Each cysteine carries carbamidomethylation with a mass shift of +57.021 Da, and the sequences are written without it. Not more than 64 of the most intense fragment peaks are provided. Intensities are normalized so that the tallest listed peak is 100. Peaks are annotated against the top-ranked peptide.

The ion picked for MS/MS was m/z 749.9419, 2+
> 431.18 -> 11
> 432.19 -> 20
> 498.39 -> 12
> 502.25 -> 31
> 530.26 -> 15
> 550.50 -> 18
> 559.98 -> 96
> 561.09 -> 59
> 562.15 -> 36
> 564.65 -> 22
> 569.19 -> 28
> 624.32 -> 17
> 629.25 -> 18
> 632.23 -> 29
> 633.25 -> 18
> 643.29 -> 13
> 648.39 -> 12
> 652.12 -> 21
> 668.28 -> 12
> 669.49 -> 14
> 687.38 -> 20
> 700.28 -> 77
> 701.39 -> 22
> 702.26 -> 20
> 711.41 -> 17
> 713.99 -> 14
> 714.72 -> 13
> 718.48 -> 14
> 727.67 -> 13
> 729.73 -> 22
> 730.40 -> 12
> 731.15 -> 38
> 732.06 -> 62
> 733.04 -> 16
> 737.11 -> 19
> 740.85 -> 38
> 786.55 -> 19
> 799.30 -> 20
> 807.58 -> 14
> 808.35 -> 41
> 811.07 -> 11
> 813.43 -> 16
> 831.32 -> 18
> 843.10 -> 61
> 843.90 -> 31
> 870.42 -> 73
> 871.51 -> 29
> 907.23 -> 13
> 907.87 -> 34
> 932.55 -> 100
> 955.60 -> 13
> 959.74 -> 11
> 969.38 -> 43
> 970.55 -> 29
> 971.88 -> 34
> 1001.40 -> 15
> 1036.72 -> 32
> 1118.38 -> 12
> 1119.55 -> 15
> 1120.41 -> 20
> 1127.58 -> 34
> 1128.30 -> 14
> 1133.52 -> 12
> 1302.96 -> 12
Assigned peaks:
498.39: y4
569.19: y5 +A
700.28: y6 +M
813.43: y7 +I
870.42: y8 +G
969.38: y9 +V
530.26: b5
629.25: b6 +V
799.30: b8 +GI
1001.40: b10 +MA
668.28: b7-H2O
740.85: precursor-H2O²⁺
701.39: y6 iso1
871.51: y8 iso1
970.55: y9 iso1
Proposed peptide: VPLGYVGIMAPLIR - 99%
Modified residues: none
Calculated mass: 1497.8741 Da
Precursor error: -3.3 ppm
Matched intensity: 26%
Bonds covered: 6 of 13
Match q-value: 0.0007
Neutral mass: 1497.869 Da
Order taken from the database: V1-Y5, P11-R14

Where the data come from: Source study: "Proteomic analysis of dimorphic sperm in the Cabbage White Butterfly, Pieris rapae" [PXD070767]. Sample from Pieris rapae rapae. Recorded for this sample: health: wild-caught adult male. The enzyme used for digestion was trypsin. Run on Orbitrap Fusion Lumos, fragmented with CID. Expect fragment mass errors of up to 0.5 m/z.